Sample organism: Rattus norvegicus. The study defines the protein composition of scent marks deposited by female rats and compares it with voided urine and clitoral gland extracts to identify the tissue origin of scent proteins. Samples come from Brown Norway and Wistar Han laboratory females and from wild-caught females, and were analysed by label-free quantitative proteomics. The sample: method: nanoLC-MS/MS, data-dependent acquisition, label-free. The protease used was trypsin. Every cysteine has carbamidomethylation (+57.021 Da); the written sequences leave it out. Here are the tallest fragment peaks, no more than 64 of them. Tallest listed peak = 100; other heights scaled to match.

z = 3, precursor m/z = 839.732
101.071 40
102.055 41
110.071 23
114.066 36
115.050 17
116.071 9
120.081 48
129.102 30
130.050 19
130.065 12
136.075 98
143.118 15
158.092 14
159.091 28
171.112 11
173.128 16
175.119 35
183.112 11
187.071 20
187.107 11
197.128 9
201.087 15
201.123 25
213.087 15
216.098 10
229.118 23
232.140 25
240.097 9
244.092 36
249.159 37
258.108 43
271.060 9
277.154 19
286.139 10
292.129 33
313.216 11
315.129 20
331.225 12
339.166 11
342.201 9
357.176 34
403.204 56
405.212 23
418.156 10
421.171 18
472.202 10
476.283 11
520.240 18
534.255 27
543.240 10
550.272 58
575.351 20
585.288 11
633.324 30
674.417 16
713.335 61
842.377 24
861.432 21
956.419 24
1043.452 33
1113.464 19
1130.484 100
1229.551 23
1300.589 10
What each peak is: 175.119: y1+ +R | 232.140: y2+ +G | 403.204: y4+ +GN | 550.272: y5+ +F | 713.335: y6+ +Y | 842.377: y7+ +E | 956.419: y8+ +N | 1043.452: y9+ +S | 1130.484: y10+ +S | 1229.551: y11+ +V | 1300.589: y12+ +A | 277.154: b2+ +IY | 405.212: b3+ +Q | 534.255: b4+ +E | 633.324: b5+ +V | 861.432: b7+ +ID | 158.092: y1-NH3+ | 1113.464: y10-NH3+ | 249.159: a2+ | 115.050: int GG | 143.118: int LG-CO | 171.112: int LG | 187.071: int GE | 187.107: int VS | 201.087: int EA | 201.123: int EV-CO | 216.098: int NE-CO | 229.118: int EV | 240.097: int QE-H2O | 244.092: int NE | 258.108: int QE | 286.139: int DLG | 292.129: int YQ | 315.129: int GGEA | 339.166: int QEV-H2O | 342.201: int EVI | 357.176: int QEV | 418.156: int SSNE | 421.171: int YQE | 520.240: int YQEV | 101.071: imm. Q | 102.055: imm. E | 120.081: imm. F | 136.075: imm. Y
Candidate peptides: {"IYQEVIDLGGEAVSSNEYFGNGR": "confident, 99%"}
PTMs: none
Chemical formula: C110H165N29O39
Monoisotopic mass: 2516.1819 Da
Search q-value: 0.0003
Cleavage: one end was not made by the enzyme
Residues the ladder does not order: I1-Y2, I6-D7, L8-E11, G20-N21